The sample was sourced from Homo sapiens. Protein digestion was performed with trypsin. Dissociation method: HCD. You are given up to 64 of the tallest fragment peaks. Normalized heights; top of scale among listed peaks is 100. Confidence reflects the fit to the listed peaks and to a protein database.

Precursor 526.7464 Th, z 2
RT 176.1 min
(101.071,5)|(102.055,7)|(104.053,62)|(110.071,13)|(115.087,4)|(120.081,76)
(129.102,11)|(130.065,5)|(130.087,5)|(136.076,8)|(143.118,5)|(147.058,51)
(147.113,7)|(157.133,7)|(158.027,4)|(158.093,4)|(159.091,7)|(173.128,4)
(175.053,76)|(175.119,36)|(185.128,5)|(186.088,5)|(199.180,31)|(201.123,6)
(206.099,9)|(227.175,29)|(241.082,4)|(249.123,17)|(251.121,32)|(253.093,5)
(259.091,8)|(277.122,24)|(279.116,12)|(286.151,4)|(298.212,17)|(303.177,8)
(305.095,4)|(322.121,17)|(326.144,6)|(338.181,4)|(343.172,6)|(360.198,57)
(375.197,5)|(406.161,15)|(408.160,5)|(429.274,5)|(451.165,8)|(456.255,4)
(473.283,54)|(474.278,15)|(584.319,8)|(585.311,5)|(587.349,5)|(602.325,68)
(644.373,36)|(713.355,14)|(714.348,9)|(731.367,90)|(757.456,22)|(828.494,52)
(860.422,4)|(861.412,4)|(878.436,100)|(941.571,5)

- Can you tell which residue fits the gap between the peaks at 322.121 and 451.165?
  Spacing 129.044 -> glutamate (E), residue mass 129.043.

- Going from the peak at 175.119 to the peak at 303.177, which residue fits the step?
  The match is glutamine (Q): gap 128.058, residue mass 128.059.

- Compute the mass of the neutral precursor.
  1051.478 Da; that is (m/z − 1.00728) times 2.

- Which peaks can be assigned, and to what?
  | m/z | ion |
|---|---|
| 175.119 | y1 +R |
| 303.177 | y2 +Q |
| 360.198 | y3 +G |
| 473.283 | y4 +L |
| 602.325 | y5 +E |
| 731.367 | y6 +E |
| 878.436 | y7 +F |
| 175.053 | b1 +(+43.01)-M |
| 322.121 | b2 +F |
| 451.165 | b3 +E |
| 158.093 | y1-17 |
| 286.151 | y2-17 |
| 343.172 | y3-17 |
| 456.255 | y4-17 |
| 584.319 | y5-18 |
| 713.355 | y6-18 |
| 714.348 | y6-17 |
| 860.422 | y7-18 |
| 861.412 | y7-17 |
| 147.058 | a1 |
| 186.088 | internal-GQ |
| 241.082 | internal-EE-18 |
| 259.091 | internal-EE |
| 406.161 | internal-FEE |
| 101.071 | immonium Q |
| 102.055 | immonium E |
| 104.053 | immonium M |
| 120.081 | immonium F |

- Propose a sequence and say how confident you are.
    (+43.01)-MFEELGQR, near certain, 99%